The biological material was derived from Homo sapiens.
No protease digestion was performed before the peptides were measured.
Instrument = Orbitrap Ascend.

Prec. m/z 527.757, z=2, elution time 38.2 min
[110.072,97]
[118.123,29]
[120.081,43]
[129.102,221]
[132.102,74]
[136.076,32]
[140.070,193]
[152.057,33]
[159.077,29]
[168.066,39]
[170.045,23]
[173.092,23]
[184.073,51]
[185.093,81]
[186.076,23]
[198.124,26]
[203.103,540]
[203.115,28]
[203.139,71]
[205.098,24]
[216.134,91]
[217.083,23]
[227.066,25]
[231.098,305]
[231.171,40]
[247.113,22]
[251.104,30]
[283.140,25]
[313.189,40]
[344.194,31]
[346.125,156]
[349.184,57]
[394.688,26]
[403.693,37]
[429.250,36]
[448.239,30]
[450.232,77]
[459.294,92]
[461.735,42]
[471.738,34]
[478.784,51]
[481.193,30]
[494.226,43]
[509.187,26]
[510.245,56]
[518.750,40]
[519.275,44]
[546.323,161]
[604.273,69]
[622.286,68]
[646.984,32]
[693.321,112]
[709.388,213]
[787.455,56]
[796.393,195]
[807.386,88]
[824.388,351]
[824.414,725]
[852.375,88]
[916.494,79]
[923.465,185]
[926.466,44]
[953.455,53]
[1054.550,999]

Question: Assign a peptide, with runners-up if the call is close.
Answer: TEDYSKQAL
Confidence in the match: very high

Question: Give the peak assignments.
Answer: y1 at 132.102; imm(Y) at 136.076; a2 at 203.103; y2 at 203.139; b2 at 231.098; y3-H2O at 313.189; internal SKQ at 344.194; b3 at 346.125; y4 at 459.294; a4 at 481.193; internal DYSK at 494.226; b4 at 509.187; precursor-H2O++ at 518.750; y5 at 546.323; y6 at 709.388; y7-NH3 at 807.386; y7 at 824.414; b7 at 852.375; y8 at 953.455

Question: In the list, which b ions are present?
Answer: b2, b3, b4 and b7.

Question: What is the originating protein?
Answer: Laminin subunit gamma-2 (LAMC2, Q13753), residues 782 to 790.